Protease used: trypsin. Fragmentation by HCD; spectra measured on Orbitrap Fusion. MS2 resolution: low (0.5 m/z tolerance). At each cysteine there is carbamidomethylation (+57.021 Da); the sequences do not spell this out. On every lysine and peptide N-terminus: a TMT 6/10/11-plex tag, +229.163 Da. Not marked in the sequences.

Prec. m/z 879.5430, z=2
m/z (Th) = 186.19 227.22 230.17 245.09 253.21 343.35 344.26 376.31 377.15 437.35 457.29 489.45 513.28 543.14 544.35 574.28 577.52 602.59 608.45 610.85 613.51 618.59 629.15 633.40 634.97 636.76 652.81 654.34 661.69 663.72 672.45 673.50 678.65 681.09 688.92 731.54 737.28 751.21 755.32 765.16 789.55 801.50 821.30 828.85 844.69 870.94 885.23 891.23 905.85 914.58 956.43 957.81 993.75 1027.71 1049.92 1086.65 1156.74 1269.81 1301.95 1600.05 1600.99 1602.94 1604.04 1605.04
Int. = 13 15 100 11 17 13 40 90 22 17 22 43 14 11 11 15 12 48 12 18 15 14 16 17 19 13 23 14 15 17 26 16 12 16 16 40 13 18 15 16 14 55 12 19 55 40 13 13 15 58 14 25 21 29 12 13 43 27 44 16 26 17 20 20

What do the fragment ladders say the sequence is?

The neutral mass is 1757.071 Da for the 2+ precursor at m/z 879.5430.

y ions: C-terminus first, starting mass water plus a proton (19.018):
y1 376.31: +357.29 = K(+229.16)
y2 489.45: +113.14 = L/I
y3 602.59: +113.14 = L/I
y4 731.54: +128.95 = E
y5 844.69: +113.15 = L/I
y6 957.81: +113.12 = L/I
y7 1086.65: +128.84 = E
y9 1301.95: +215.30 = a gap that could be N + T, or Q + S
Interval from the last y ion to the full peptide (MH+): 456.13 = a gap that could be A + R, or L/I + N, or Q + V, after taking off the terminal +229.16

b ions read from the N-terminal end; the starting point is a proton (1.007):
b1 344.26: +343.25 = N with the terminal +229.16
b2 457.29: +113.03 = L/I
b4 672.45: +215.16 = a gap that could be N + T, or Q + S
b5 801.50: +129.05 = E
b6 914.58: +113.08 = L/I
b7 1027.71: +113.13 = L/I
b8 1156.74: +129.03 = E
b9 1269.81: +113.07 = L/I
From the end of the b ladder to the whole peptide (MH+, less water): 470.26 = a gap that could be K(+229.16) + L/I

Sequence with mass gaps: NL[215.16 Da]ELLELLK. L stands for leucine or isoleucine, which have the same mass.

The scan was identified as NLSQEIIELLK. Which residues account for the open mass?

215.16 = SQ (calculated 215.091)
Calculated mass 1757.070 Da; observed 1757.071 Da.

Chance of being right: 99%
Fragment annotation:
b1 344.26
y1 376.31
y1+i 377.15
b2 457.29
y2 489.45
y3 602.59
b4 672.45
y4 731.54
b5 801.50
y5 844.69
precursor-H2O²⁺ 870.94
b6 914.58
y6 957.81
b7 1027.71
y7 1086.65
b8 1156.74
b9 1269.81
y9 1301.95